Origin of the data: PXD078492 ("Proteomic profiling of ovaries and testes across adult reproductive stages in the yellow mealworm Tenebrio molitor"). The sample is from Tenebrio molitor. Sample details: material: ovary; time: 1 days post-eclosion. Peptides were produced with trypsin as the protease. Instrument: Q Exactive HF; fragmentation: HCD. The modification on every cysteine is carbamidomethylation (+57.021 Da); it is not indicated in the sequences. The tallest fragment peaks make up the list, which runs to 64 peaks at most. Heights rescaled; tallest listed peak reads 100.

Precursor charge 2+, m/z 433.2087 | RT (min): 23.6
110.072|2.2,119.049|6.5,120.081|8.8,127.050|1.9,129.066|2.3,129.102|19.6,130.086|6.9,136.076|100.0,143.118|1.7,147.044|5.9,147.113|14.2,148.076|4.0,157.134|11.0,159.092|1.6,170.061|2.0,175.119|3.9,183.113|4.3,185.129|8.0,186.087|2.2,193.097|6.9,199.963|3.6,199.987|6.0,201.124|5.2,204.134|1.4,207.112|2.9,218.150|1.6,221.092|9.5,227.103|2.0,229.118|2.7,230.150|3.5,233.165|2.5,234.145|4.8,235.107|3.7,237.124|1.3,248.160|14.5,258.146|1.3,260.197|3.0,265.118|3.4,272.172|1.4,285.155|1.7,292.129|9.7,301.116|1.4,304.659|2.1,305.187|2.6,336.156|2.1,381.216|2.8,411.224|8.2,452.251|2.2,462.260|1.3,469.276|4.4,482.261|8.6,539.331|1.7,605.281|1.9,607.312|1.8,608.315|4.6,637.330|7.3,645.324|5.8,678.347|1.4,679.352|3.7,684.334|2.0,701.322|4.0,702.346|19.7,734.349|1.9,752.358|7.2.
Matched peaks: [(147.113, "y1"), (248.160, "y2"), (411.224, "y3"), (482.261, "y4"), (645.324, "y5"), (702.346, "y6"), (221.092, "b2"), (129.102, "y1-H2O"), (130.086, "y1-NH3"), (230.150, "y2-H2O"), (684.334, "y6-H2O"), (193.097, "a2"), (207.112, "internal YA-CO"), (235.107, "internal YA"), (237.124, "internal YT-CO"), (265.118, "internal YT"), (292.129, "internal GYA"), (336.156, "internal AYT"), (136.076, "immonium Y")]
Likeliest peptide: YGYAYTK [0.99]
PTMs: none
Molecular formula: C42H56N8O12
Error: +1.2 ppm
Bond coverage: 6 of 6
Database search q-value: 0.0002
Source protein: Uncharacterized protein (GEV33_011200, A0A8J6HC23)
Organism: Tenebrio molitor
Measured neutral mass: 864.403 Da
Order not shown by the fragments: none